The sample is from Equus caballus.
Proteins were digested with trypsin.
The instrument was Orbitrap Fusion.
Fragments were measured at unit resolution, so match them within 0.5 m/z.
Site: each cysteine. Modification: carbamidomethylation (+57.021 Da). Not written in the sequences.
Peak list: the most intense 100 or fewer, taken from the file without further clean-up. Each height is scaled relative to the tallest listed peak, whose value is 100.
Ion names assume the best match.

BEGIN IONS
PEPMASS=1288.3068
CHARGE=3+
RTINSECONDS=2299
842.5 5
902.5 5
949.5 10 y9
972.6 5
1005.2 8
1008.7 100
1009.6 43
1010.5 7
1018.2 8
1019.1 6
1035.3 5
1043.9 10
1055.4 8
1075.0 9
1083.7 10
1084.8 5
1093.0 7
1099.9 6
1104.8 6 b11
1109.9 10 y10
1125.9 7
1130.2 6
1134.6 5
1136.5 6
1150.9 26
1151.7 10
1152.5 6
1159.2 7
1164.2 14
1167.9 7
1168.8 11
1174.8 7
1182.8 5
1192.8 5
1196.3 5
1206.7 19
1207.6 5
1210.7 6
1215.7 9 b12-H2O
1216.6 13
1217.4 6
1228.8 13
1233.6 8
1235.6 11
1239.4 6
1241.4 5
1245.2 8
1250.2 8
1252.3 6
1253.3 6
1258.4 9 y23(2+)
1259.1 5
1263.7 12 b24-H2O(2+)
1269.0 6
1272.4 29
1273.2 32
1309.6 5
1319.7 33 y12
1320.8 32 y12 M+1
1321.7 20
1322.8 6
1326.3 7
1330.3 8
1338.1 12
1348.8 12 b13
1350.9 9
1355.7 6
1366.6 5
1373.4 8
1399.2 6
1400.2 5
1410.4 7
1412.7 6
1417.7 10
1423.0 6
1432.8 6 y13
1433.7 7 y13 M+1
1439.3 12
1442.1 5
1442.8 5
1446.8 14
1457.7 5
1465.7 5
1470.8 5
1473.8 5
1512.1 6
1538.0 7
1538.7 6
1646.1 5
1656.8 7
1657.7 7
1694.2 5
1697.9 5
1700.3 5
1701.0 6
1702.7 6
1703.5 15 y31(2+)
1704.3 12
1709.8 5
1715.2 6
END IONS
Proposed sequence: SEAGLPAEVHIQ(+0.98)DHGDGTHTITYIPLCPGAYTVTIK (tentative, 60%) or SEAGLPAEVHIQDHGDGTHTITYIPLCPGAYTVTIK at M+1 (doubtful, 10%)
Either deamidation, or the instrument picked a heavier isotope.
Observed mass: 3861.899 Da